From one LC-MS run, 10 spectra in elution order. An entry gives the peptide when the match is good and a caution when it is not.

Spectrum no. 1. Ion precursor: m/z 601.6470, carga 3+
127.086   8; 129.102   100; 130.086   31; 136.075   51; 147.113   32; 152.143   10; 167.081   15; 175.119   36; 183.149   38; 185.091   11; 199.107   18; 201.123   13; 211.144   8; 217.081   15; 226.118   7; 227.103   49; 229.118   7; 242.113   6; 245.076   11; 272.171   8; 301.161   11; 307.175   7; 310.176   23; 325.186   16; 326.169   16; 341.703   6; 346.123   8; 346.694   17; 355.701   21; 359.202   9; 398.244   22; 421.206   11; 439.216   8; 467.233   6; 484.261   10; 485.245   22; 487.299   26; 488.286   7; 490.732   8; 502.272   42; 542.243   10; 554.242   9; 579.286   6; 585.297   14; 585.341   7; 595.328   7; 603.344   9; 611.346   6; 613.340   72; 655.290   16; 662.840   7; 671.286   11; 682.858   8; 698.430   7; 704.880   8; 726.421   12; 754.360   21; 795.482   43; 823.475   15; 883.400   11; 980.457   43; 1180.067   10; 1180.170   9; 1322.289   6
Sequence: [+57.0215]-RSPSKPLPEVTDEYK [medium]
Precursor neutral mass: 1801.919 Da
Interpreted peaks: 129.10 [y1-H2O] | 613.34 [b5] | 136.08 [imm Y] | 795.48 [a7] | 980.46 [y8] | 147.11 [y1] | 130.09 [y1-NH3] | 310.18 [y2] | 485.25 [b4] | 355.70 [b6^2+] | 754.36 [y6] | 346.69 [b6-H2O^2+] | 655.29 [y5] | 326.17 [PEV internal] | 823.48 [b7] | 883.40 [y7] | 301.16 [b2] | 671.29 [PEVTDE internal] | 421.21 [y3-H2O] | 542.24 [PEVTD internal] | 554.24 [y4] | 439.22 [y3] | 490.73 [y8^2+] | 346.12 [TDE internal] | 682.86 [b12^2+] | 307.18 [b5^2+] | 585.34 [a5] | 595.33 [b5-H2O] | 467.23 [b4-H2O]

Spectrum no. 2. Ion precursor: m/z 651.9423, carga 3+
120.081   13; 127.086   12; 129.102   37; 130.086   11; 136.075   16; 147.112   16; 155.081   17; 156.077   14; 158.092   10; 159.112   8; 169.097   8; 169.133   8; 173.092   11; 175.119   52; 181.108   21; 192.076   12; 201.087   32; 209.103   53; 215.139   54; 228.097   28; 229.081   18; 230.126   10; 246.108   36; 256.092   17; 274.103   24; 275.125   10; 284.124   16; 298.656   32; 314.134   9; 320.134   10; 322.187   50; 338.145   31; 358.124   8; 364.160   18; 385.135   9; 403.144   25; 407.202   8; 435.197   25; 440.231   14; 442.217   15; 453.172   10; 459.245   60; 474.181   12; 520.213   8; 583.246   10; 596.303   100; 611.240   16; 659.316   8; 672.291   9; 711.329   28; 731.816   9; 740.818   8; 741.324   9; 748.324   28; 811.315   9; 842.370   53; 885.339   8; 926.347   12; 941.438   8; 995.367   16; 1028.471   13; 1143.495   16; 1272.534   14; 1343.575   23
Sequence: [+57.0215]-SEEAHAEDSVMDHHFR [medium]
Precursor neutral mass: 1952.805 Da
Interpreted peaks: 596.30 [y4] | 459.25 [y3] | 209.10 [AH internal] | 842.37 [y6] | 175.12 [y1] | 322.19 [y2] | 246.11 [a2] | 201.09 [EA internal] | 298.66 [y4^2+] | 338.15 [EAH internal] | 711.33 [y5] | 403.14 [b3] | 274.10 [b2] | 1343.58 [y11] | 181.11 [AH-CO internal] | 256.09 [b2-H2O] | 995.37 [b9-H2O] | 1143.50 [y9] | 611.24 [b5] | 442.22 [y3-NH3] | 1272.53 [y10] | 1028.47 [y8] | 120.08 [imm F] | 926.35 [b8] | 474.18 [b4] | 173.09 [EA-CO internal] | 230.13 [y3^2+] | 275.13 [HH internal] | 158.09 [y1-NH3] | 583.25 [a5] | 320.13 [EAH-H2O internal] | 453.17 [HAED internal] | 811.32 [b7] | 741.32 [y12^2+ isotope] | 731.82 [y12-H2O^2+] | 385.14 [b3-H2O] | 672.29 [y11^2+] | 740.82 [y12^2+] | 941.44 [y7]

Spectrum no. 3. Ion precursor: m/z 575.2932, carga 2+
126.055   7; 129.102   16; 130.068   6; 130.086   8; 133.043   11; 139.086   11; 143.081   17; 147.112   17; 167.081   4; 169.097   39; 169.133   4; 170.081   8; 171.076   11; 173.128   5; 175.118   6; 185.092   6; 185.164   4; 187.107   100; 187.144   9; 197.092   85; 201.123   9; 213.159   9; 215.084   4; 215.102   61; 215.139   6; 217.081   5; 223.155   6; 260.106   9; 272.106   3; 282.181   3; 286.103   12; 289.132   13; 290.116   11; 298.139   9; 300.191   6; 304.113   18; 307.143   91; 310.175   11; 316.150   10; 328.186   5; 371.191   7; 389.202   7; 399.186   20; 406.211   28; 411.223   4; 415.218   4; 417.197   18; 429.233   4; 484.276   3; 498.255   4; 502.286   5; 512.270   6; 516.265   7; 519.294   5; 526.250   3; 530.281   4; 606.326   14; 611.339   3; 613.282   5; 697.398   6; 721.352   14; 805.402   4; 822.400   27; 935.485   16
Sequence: [+26.0157]-STLTDSLVC[+57.0215]K [fairly high]
PTMs: an acetaldehyde adduct on the N-terminus and carbamidomethylation on C9 | Cleavages seen: 8 of 9 | Species: Homo sapiens | Precursor neutral mass: 1148.572 Da
Interpreted peaks: 187.11 [a2] | 307.14 [y2] | 197.09 [b2-H2O] | 215.10 [b2] | 406.21 [y3] | 822.40 [y7] | 417.20 [LTDS internal] | 304.11 [TDS internal] | 147.11 [y1] | 935.49 [y8] | 129.10 [y1-H2O] | 606.33 [y5] | 721.35 [y6] | 289.13 [y2-H2O] | 286.10 [TDS-H2O internal] | 310.18 [b3-H2O] | 133.04 [imm C(cam)] | 290.12 [y2-NH3] | 316.15 [DSL internal] | 298.14 [DSL-H2O internal] | 213.16 [LV internal] | 187.14 [TL-CO internal] | 201.12 [SL internal] | 260.11 [VC[+57.0215] internal] | 130.09 [y1-NH3] | 215.14 [TL internal] | 300.19 [a3] | 217.08 [TD internal] | 613.28 [b6-H2O] | 519.29 [y4] | 328.19 [b3] | 173.13 [SL-CO internal] | 429.23 [b4] | 415.22 [DSLV internal] | 411.22 [b4-H2O] | 185.16 [LV-CO internal] | 526.25 [b5-H2O]

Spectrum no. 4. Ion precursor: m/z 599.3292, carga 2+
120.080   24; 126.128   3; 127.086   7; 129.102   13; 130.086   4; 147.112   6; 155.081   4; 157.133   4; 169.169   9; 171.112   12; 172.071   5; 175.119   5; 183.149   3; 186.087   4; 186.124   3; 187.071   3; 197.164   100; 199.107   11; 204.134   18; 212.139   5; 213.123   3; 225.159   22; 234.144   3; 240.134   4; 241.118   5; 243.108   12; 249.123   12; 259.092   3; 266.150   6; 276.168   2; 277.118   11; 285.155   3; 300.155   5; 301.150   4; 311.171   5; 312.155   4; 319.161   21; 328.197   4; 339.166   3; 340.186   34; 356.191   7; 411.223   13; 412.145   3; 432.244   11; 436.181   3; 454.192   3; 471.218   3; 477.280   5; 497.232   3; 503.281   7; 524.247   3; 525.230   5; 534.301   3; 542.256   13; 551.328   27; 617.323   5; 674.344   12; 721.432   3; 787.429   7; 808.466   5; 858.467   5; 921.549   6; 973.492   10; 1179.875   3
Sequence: [+26.0157]-VVDALGNAIDGK [fairly high]
PTMs: an acetaldehyde adduct on the N-terminus | Cleavages seen: 10 of 11 | Species: Homo sapiens | Precursor neutral mass: 1196.644 Da
Interpreted peaks: 197.16 [a2] | 340.19 [b3] | 225.16 [b2] | 319.16 [y3] | 204.13 [y2] | 129.10 [y1-H2O] | 411.22 [b4] | 171.11 [LG internal] | 674.34 [y7] | 243.11 [GNA internal] | 432.24 [y4] | 973.49 [y10] | 503.28 [y5] | 356.19 [ALGN internal] | 787.43 [y8] | 147.11 [y1] | 172.07 [GN internal] | 617.32 [y6] | 858.47 [y9] | 300.16 [DAL internal] | 301.15 [y3-H2O] | 130.09 [y1-NH3] | 186.09 [NA internal] | 186.12 [y2-H2O] | 187.07 [DA internal] | 285.16 [LGN internal]

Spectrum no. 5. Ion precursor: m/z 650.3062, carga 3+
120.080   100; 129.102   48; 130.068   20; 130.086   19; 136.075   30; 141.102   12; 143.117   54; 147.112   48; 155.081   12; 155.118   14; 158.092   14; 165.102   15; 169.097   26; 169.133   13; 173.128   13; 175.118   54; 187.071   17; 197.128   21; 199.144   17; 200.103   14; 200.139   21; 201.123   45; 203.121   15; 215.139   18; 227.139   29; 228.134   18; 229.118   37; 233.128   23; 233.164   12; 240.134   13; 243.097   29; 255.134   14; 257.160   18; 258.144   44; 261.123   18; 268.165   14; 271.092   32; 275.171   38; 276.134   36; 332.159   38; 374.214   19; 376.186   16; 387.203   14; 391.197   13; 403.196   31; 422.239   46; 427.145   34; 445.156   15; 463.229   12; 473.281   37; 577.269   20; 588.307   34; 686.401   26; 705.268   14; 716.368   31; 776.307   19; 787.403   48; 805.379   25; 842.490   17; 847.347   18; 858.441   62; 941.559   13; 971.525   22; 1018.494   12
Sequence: [+26.0157]-DESSPYAAMLAAQDVAQR [medium]
Precursor neutral mass: 1947.897 Da
Interpreted peaks: 858.44 [y8] | 175.12 [y1] | 787.40 [y7] | 332.16 [PYA internal] | 473.28 [y4] | 588.31 [y5] | 427.15 [b4-H2O] | 271.09 [b2] | 716.37 [y6] | 403.20 [PYAA internal] | 136.08 [imm Y] | 243.10 [a2] | 971.53 [y9] | 776.31 [b7] | 374.21 [y3] | 847.35 [b8] | 445.16 [b4] | 705.27 [b6] | 387.20 [AAML internal] | 158.09 [y1-NH3]

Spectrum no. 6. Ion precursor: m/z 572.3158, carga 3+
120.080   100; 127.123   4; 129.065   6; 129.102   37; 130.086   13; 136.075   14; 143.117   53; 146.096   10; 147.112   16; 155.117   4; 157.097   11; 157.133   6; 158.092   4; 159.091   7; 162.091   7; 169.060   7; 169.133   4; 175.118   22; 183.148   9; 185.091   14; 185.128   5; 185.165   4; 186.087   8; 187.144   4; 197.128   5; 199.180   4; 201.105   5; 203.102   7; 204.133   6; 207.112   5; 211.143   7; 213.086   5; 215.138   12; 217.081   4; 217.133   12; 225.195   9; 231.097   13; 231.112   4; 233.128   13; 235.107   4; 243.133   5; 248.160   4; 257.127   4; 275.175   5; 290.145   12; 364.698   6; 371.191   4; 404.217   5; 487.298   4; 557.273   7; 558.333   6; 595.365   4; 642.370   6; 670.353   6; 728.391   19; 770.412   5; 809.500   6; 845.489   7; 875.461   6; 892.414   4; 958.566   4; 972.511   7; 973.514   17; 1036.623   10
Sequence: [+26.0157]-LYTLVLTDPDAPSRK [low]
Precursor neutral mass: 1713.926 Da
Interpreted peaks: 129.10 [y1-H2O] | 147.11 [y1] | 136.08 [imm Y] | 130.09 [y1-NH3] | 558.33 [y5] | 770.41 [y7] | 275.18 [a2] | 404.22 [b3] | 487.30 [y4]

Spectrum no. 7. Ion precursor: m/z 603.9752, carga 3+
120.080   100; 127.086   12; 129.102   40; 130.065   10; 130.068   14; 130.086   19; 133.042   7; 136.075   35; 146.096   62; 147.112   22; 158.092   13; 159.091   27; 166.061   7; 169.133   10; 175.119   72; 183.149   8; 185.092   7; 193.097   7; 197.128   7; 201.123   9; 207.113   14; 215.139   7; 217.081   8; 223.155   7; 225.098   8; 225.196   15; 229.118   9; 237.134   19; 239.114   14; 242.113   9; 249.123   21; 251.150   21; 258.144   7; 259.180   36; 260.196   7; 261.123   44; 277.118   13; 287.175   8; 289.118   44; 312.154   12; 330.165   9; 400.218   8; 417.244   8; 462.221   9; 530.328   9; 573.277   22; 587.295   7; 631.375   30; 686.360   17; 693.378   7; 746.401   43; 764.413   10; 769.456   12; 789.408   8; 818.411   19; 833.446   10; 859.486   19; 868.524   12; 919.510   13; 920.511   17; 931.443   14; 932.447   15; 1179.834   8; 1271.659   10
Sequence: [+26.0157]-FDLHTSSHLDTLLER [fairly high]
PTMs: an acetaldehyde adduct on the N-terminus | Cleavages seen: 8 of 14 | Species: Homo sapiens | Precursor neutral mass: 1808.904 Da
Interpreted peaks: 120.08 [imm F] | 175.12 [y1] | 146.10 [a1] | 289.12 [b2] | 261.12 [a2] | 746.40 [y6] | 631.38 [y5] | 251.15 [LH internal] | 859.49 [y7] | 818.41 [b14^2+] | 239.11 [HT internal] | 158.09 [y1-NH3] | 312.15 [LDT-H2O internal] | 1271.66 [y11] | 229.12 [DL internal] | 201.12 [DL-CO internal] | 330.17 [LDT internal] | 530.33 [y4] | 417.24 [y3] | 225.10 [SH internal] | 400.22 [y3-NH3] | 217.08 [DT internal] | 223.16 [LH-CO internal] | 215.14 [TL internal] | 197.13 [TL-H2O internal]

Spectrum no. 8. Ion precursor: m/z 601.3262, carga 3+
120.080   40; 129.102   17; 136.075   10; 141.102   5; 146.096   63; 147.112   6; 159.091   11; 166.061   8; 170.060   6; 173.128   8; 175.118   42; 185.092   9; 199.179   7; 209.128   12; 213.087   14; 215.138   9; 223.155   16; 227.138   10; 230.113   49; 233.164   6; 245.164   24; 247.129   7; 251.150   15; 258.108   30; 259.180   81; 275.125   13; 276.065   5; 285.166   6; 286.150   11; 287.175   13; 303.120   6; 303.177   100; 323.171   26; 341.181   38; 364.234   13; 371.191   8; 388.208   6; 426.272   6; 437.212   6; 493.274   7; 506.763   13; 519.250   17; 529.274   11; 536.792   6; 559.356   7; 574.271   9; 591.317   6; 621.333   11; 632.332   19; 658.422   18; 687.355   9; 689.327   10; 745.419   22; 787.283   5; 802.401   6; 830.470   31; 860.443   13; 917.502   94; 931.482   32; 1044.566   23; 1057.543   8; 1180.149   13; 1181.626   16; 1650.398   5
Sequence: [+57.0215]-AEIIHHLADLLTDQR [medium]
Precursor neutral mass: 1800.957 Da
Interpreted peaks: 303.18 [y2] | 230.11 [a2] | 175.12 [y1] | 931.48 [y8] | 258.11 [b2] | 1044.57 [y9] | 745.42 [y6] | 632.33 [y5] | 519.25 [y4] | 1181.63 [y10] | 860.44 [y7] | 364.23 [IIH internal] | 529.27 [b9^2+] | 621.33 [b5] | 286.15 [y2-NH3] | 371.19 [b3] | 1057.54 [b9] | 493.27 [EIIH internal] | 285.17 [y2-H2O] | 437.21 [HLAD internal] | 591.32 [y10^2+] | 388.21 [IHH internal]

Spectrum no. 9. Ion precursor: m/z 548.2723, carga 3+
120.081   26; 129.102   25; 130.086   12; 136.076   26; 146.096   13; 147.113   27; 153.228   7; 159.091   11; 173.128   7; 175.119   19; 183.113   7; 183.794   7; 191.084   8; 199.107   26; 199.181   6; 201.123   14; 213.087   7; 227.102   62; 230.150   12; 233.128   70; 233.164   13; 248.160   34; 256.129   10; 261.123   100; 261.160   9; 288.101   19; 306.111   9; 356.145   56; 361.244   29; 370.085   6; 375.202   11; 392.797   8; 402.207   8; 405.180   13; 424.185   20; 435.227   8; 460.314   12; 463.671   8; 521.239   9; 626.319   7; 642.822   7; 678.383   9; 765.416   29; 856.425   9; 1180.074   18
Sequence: [+26.0157]-SFYPEEVSSMVLTK [fairly high]
PTMs: an acetaldehyde adduct on the N-terminus | Cleavages seen: 9 of 13 | Species: Homo sapiens | Precursor neutral mass: 1641.795 Da
Interpreted peaks: 261.12 [b2] | 233.13 [a2] | 227.10 [PE internal] | 356.15 [PEE internal] | 248.16 [y2] | 361.24 [y3] | 765.42 [y7] | 147.11 [y1] | 120.08 [imm F] | 199.11 [PE-CO internal] | 136.08 [imm Y] | 129.10 [y1-H2O] | 424.19 [b3] | 288.10 [SSM-H2O internal] | 405.18 [VSSM internal] | 460.31 [y4] | 130.09 [y1-NH3] | 230.15 [y2-H2O] | 678.38 [y6] | 521.24 [b4] | 306.11 [SSM internal]

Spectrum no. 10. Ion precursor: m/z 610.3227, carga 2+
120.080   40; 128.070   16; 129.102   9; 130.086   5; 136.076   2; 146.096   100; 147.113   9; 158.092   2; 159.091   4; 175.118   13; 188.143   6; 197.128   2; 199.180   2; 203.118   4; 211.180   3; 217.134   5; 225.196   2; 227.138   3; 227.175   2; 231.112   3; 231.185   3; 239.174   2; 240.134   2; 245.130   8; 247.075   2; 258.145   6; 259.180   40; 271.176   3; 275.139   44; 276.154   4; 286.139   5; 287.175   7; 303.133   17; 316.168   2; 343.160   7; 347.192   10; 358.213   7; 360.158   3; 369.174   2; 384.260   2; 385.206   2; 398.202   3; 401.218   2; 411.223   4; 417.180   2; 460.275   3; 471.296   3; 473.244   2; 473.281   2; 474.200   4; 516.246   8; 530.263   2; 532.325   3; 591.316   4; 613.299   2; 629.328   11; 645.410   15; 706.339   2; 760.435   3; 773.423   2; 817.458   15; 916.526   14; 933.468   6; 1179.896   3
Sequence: [+26.0157]-IFGGLDMLAEK [fairly high]
PTMs: an acetaldehyde adduct on the N-terminus | Cleavages seen: 8 of 10 | Species: Homo sapiens | Precursor neutral mass: 1218.631 Da
Interpreted peaks: 259.18 [a2] | 120.08 [imm F] | 629.33 [b6] | 347.19 [y3] | 147.11 [y1] | 129.10 [y1-H2O] | 287.18 [b2] | 343.16 [GGLD internal] | 258.15 [y2-H2O] | 933.47 [y9] | 286.14 [GLD internal] | 130.09 [y1-NH3] | 591.32 [y5] | 276.15 [y2] | 360.16 [LDM internal] | 460.28 [y4] | 417.18 [GLDM internal] | 473.24 [LDML internal] | 401.22 [b4] | 706.34 [y6] | 316.17 [MLA internal]

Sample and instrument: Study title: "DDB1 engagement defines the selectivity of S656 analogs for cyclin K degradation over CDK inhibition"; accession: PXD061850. Sample from Homo sapiens. The study characterises S656, a molecular glue degrader that drives CRL4-dependent degradation of cyclin K, found in a phenotypic screen of primary acute myeloid leukemia specimens. Whole-proteome mass spectrometry compared OCI-AML5 cells treated for 5 hours with 8 µM S656 or DMSO vehicle in biological triplicate. Recorded for this sample: strain: OCI-AML5; material: cells. Enzyme: trypsin. The measurements used Q Exactive HF as the mass spectrometer and HCD for fragmentation.